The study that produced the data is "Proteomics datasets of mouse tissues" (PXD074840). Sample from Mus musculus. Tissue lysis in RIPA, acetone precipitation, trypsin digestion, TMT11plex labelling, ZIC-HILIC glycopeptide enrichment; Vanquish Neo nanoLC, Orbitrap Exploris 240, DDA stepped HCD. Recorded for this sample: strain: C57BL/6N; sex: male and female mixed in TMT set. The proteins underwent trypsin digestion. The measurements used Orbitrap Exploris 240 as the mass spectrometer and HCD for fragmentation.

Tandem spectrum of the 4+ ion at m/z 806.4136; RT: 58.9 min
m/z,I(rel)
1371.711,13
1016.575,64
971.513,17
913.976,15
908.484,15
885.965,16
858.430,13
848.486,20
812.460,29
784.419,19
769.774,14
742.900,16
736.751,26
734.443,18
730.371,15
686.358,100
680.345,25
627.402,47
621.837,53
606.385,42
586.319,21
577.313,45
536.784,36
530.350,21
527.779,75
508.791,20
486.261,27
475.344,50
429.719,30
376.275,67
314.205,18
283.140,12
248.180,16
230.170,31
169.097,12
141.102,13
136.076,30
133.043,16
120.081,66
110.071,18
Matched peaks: y1 +K(+229.16) = 376.275, y2 +V = 475.344, y3 +M = 606.385, y4 +Q = 734.443, y5 +N = 848.486, y7 +PA = 1016.575, y7 2+ = 508.791, b4 = 730.371, b5 +Q = 858.430, b5 2+ = 429.719, b6 +L = 971.513, b6 2+ = 486.261, b7 2+ +T = 536.784, b8 2+ +V = 586.319, b9 2+ +A = 621.837, b10 +E = 1371.711, b10 2+ = 686.358, b11 2+ +I = 742.900, b14 2+ +TNA = 885.965, b7-H2O 2+ = 527.779, b8-H2O 2+ = 577.313, b12-H2O 2+ = 784.419, PA-CO internal = 141.102, PA internal = 169.097, PAN internal = 283.140, LTV internal = 314.205, imm H = 110.071, imm F = 120.081, imm C(cam) = 133.043, imm Y = 136.076, tag ion = 230.170
Call: (+229.16)-AYHEQLTVAEITNAC(+57.02)FEPANQMVK(+229.16)
Certainty: confident
Mods: a TMT 6/10/11-plex tag on the N-terminus, carbamidomethylation on C15 and a TMT 6/10/11-plex tag on K24
Monoisotopic mass: 3221.6255 Da
Mass error: -0.1 ppm
Intensity explained: 83%
Backbone bonds with an ion: 15 of 23
Protein's organism: Mus musculus
Measured neutral mass: 3221.625 Da